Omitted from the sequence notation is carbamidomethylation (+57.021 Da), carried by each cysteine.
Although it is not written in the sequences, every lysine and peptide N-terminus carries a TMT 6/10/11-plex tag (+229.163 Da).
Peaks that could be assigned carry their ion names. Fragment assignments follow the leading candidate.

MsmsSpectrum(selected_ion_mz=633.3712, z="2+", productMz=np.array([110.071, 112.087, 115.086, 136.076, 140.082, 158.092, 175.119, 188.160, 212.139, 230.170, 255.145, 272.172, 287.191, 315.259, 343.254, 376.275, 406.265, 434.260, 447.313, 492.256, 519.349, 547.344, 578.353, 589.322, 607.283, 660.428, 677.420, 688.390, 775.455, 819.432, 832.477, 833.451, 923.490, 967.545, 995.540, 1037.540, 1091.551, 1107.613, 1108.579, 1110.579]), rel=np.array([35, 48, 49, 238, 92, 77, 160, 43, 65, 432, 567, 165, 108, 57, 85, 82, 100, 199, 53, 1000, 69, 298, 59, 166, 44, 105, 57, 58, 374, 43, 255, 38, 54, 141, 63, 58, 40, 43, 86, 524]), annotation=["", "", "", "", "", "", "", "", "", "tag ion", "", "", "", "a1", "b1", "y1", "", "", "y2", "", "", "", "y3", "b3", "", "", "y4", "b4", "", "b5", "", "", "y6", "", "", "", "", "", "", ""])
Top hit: LMDVMAK
Assignment confidence: good
Other possibilities: none close
Calculated mass: 1264.7289 Da
Precursor error: -0.8 ppm
Explained intensity: 18%
Cleavages seen: 5 of 6
Species: Homo sapiens

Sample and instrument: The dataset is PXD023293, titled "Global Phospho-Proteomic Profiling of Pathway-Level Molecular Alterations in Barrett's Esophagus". Sample organism: Homo sapiens. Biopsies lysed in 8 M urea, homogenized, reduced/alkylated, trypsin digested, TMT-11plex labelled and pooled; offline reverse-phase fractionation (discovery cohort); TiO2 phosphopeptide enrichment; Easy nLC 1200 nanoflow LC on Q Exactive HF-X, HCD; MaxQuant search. Digested with trypsin. Tandem mass spectra were obtained on Q Exactive HF-X. Fragment m/z values are singly charged equivalents where a charge could be assigned, and as recorded otherwise.